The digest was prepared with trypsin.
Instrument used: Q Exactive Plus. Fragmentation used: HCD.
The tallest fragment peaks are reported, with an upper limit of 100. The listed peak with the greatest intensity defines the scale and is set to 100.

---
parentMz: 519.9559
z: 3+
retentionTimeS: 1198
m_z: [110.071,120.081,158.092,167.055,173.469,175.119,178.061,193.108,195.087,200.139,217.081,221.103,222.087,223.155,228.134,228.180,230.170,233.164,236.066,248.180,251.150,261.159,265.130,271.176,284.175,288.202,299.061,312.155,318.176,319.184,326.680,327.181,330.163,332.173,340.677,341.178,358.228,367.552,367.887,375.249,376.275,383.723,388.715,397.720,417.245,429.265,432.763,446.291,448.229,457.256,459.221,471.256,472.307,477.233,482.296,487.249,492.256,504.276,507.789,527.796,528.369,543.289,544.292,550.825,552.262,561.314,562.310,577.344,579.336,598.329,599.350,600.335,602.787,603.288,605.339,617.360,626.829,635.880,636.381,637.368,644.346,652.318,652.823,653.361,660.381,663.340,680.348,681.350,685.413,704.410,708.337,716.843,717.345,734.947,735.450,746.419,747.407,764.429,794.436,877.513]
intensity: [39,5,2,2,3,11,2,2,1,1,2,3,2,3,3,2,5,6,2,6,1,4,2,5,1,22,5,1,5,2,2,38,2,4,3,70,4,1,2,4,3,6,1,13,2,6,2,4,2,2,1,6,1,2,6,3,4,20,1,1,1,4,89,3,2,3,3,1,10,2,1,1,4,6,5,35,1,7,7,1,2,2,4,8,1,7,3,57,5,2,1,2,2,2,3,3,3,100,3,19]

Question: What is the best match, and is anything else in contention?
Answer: (+229.16)-QADHIFISEIR (0.99)

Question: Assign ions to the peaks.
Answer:
Imm-H: 110.071
Imm-F: 120.081
y1-17: 158.092
y1: 175.119
internal-SE: 217.081
internal-HI-28: 223.155
tag ion: 230.170
internal-IF-28: 233.164
internal-HI: 251.150
internal-IF: 261.159
y2-17: 271.176
y2: 288.202
internal-ISE-18: 312.155
internal-ISE: 330.163
b4-18^2: 332.173
b4^2: 341.178
b1: 358.228
b5-18^2: 388.715
b5^2: 397.720
y3: 417.245
b2: 429.265
b6^2: 471.256
internal-FISE: 477.233
y4-17: 487.249
y4: 504.276
y8^2: 507.789
b7^2: 527.796
b3: 544.292
b8-18^2: 562.310
y5-18: 599.350
y5-17: 600.335
y5: 617.360
b9-18^2: 626.829
b4-18: 663.340
b4: 681.350
y6-18: 746.419
y6-17: 747.407
y6: 764.429
b5: 794.436
y7: 877.513